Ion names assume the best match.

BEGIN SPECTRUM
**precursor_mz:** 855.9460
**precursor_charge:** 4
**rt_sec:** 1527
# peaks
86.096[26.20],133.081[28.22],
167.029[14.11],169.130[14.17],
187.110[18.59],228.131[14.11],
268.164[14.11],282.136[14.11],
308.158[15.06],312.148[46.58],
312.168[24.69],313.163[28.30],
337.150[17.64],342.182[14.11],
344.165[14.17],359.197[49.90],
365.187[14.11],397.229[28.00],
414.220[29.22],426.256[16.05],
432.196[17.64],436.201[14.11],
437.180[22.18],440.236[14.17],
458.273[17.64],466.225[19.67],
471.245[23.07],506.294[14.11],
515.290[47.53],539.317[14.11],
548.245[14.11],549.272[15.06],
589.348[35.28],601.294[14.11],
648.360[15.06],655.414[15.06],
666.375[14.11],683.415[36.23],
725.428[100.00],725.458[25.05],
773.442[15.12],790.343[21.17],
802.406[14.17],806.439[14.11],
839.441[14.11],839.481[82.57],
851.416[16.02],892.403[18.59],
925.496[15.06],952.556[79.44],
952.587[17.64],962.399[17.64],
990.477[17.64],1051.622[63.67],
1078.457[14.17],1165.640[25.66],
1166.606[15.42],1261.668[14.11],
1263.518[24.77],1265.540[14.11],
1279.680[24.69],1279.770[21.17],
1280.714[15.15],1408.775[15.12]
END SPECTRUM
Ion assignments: 86.096 -> L/I immonium | 268.164 -> PVA internal | 342.182 -> y3-NH3 | 359.197 -> y3 | 458.273 -> y4 | 471.245 -> b5 | 515.290 -> y5 | 655.414 -> a7 | 666.375 -> b7-NH3 | 683.415 -> b7 | 725.428 -> y7 | 839.481 -> y8 | 851.416 -> p-H2O++++ | 952.556 -> y9 | 1051.622 -> y10 | 1279.770 -> y12
Top hit: GIVSNIVPVADM(ox)PYTADGEPVDIVLNPLGVPSR
Confidence: high
Competing matches: -
Modified residues: oxidation on M12
Matched intensity: 41%
From protein: Bifunctional DNA-directed RNA polymerase subunit beta-beta' (rpoBC, O25806)
Location: 1102-1134
Precursor neutral mass: 3419.755 Da
Order not fixed by the main ion series: G1-N5, I6-V7, P8-V21, D22-I23, P27-L28, P31-R33

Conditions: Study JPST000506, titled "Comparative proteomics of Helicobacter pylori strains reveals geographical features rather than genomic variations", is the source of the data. Sample details: organism: Helicobacter pylori. The digesting enzyme was trypsin.